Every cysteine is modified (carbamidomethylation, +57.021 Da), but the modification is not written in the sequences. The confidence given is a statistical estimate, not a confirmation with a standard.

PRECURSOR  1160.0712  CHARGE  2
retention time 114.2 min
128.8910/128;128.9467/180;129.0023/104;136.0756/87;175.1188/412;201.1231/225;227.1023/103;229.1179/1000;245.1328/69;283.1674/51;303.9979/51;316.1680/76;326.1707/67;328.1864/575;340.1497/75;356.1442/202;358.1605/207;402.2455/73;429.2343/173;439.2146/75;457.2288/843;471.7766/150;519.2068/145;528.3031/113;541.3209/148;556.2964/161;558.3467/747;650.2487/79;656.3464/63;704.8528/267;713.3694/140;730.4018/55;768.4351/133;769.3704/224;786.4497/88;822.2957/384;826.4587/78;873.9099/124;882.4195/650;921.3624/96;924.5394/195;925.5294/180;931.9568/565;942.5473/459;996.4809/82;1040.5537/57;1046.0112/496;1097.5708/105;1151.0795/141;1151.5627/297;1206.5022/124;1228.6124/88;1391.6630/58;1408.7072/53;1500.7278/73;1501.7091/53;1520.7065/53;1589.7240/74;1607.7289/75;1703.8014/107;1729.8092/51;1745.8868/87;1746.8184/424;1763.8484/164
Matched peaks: 175.1188 y1 | 558.3467 y4 | 730.4018 y6 | 942.5473 y8 | 1408.7072 y12 | 704.8528 y12++ | 769.3704 y13++ | 1763.8484 y15 | 882.4195 y15++ | 931.9568 y16++ | 996.4809 y17++ | 1046.0112 y18++ | 229.1179 b2 | 328.1864 b3 | 457.2288 b4 | 556.2964 b5 | 541.3209 y4-NH3 | 656.3464 y5-NH3 | 713.3694 y6-NH3 | 826.4587 y7-NH3 | 924.5394 y8-H2O | 925.5294 y8-NH3 | 1040.5537 y9-NH3 | 1097.5708 y10-NH3 | 1228.6124 y11-NH3 | 1391.6630 y12-NH3 | 1520.7065 y13-NH3 | 1746.8184 y15-NH3 | 873.9099 y15-NH3++ | 439.2146 b4-H2O | 201.1231 a2 | 429.2343 a4 | 528.3031 a5 | 1151.5627 prec-NH3++ | 227.1023 internal PE | 326.1707 internal EVP | 340.1497 internal EVE-H2O | 356.1442 internal PEE | 358.1605 internal EVE | 519.2068 internal PEEY | 650.2487 internal PEEYM | 136.0756 Imm-Y
Sequence: VEVEVPEEYMGDVIGDLNRR
Probability correct: 0.99
Next best: n/a
Error: +2.8 ppm
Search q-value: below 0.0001
Protein match: Elongation factor G (fusA, A0AAI8MNR2)
Residues: 607-626
Protein's organism: Helicobacter cinaedi
Precursor neutral mass: 2318.128 Da
Residues whose order the peaks leave open: V1-E2, P6-E7, Y9-D12, V13-I14, G15-D16, L17-R19

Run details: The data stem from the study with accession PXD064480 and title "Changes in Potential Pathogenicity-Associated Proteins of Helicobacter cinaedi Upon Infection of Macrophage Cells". organism=Helicobacter cinaedi CCUG 18818 = ATCC BAA-847. Recorded for this sample: strain: ATCC BAA-847. Proteins were cut into peptides with trypsin. Acquired on Q Exactive HF.